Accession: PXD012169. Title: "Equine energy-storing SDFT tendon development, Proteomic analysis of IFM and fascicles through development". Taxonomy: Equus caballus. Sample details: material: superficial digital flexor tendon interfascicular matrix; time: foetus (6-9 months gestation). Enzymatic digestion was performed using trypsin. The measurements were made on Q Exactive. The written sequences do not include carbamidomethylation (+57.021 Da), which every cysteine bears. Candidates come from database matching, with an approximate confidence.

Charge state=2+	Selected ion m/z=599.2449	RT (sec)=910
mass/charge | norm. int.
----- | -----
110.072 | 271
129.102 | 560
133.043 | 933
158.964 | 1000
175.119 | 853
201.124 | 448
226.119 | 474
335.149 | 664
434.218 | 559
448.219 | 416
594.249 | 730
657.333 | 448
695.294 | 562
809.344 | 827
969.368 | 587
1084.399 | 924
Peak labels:
175.119: y1
335.149: y2
434.218: y3
594.249: y4
695.294: y5
809.344: y6
969.368: y7
1084.399: y8
201.124: a2
133.043: imm(C(cam))
Plausible peptides:
#1 IDCNTCVCR (very strong, 99%)
Calculated mass: 1196.4736 Da
Intensity explained: 69%
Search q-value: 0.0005
Organism: Equus caballus
Observed mass: 1196.475 Da